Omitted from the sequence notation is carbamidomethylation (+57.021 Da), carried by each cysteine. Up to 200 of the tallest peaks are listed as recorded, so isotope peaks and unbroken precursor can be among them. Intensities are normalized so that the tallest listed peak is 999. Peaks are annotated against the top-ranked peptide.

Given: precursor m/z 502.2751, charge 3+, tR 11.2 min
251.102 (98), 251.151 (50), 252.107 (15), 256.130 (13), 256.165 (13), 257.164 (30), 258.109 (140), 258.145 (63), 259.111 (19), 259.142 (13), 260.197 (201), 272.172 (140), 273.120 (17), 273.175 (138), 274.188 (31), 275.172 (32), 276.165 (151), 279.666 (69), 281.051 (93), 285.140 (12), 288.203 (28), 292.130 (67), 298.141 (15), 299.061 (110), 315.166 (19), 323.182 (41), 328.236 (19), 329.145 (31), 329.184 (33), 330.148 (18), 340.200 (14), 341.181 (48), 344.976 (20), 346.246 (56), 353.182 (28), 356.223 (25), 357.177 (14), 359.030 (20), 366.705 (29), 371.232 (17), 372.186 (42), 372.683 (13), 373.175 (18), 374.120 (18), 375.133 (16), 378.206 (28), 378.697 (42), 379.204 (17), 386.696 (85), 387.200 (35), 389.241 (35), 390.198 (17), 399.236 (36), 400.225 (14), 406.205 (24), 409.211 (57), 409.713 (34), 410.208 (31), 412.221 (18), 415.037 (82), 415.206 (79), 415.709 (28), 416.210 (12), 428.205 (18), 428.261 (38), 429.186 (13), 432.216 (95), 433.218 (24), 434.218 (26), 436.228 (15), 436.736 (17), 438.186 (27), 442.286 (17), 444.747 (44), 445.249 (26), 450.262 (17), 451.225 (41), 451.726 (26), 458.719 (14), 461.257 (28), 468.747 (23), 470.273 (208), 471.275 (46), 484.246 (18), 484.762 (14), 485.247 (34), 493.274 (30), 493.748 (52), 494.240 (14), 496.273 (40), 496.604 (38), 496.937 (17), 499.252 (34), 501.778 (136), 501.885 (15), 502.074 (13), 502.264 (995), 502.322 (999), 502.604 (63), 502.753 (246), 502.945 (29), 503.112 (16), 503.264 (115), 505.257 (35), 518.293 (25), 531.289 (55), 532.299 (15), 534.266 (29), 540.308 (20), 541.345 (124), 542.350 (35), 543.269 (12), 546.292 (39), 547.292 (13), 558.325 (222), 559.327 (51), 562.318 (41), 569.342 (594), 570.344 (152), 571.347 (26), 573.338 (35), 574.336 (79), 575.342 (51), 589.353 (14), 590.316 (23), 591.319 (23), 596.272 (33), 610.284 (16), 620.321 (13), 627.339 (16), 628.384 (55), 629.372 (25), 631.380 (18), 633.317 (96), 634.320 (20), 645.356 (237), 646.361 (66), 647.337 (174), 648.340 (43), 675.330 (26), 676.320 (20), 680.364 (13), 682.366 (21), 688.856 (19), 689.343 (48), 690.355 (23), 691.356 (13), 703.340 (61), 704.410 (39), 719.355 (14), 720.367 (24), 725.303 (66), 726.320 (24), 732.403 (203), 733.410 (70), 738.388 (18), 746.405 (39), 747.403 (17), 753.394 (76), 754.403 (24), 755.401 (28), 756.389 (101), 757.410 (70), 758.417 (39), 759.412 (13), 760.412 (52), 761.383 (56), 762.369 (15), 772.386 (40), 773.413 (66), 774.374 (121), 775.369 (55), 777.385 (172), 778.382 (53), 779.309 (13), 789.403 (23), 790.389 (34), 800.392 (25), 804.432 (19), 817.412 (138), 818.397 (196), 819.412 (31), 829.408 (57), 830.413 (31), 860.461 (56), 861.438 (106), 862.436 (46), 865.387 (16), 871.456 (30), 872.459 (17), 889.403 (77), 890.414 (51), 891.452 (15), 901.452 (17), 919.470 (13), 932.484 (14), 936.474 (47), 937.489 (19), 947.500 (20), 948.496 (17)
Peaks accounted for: y3 +KAK at 346.246; y5 +PD at 558.325; y5(2+) at 279.666; y6 +S at 645.356; y6(2+) at 323.182; y7 +Q at 773.413; y8 +Y at 936.474; y8(2+) at 468.747; b3 +RIE at 399.236; b4 +A at 470.273; b5 +V at 569.342; b6 +Y at 732.403; b6(2+) at 366.705; b7 +Q at 860.461; b8 +S at 947.500; y3-18 at 328.236; y5-18 at 540.308; y6-18 at 627.339; y7-18 at 755.401; y7-17 at 756.389; y7-18(2+) at 378.206; y7-17(2+) at 378.697; b5-18(2+) at 276.165; a5 at 541.345; a6 at 704.410; p-18(3+) at 496.273; DKA internal at 315.166; PDK internal at 341.181; PDKA internal at 412.221; b4 13C at 471.275; p-18(3+) 13C at 496.604; p-18(3+) 13C2 at 496.937; a5 13C at 542.350; y5 13C at 559.327; b5 13C at 570.344; b5 13C2 at 571.347; y6 13C at 646.361; b6 13C at 733.410; b8 13C at 948.496
Assignment: RIEAVYQSPDKAK - 99%
Mods: none
Monoisotopic mass: 1503.8045 Da
Mass error: -0.7 ppm
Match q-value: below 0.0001
Protein: M3 family metallopeptidase (HNV28_08790, A0A7Y4IFP8)
Protein's organism: Myxococcus xanthus
Measured neutral mass: 1503.803 Da
Probably co-isolated: AADVGSDIAGK [z=2] - b3 at 258.109; y3 at 275.172; b4 at 357.177; y6 at 590.316; y7 at 647.337; y8 at 746.405

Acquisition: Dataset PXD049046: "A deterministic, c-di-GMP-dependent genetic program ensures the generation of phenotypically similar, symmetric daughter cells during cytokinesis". Source species: Myxococcus xanthus. The sample: material: cells; treatment: biotin 100 µM and cephalexin 35 µg/ml; time: 4 h; medium: 1% CTT liquid medium; extract: streptavidin enrichment of biotinylated proteins, on-bead tryptic digest. The enzyme used for digestion was trypsin. Peptides were fragmented with HCD and the spectra were recorded on Orbitrap Exploris 480.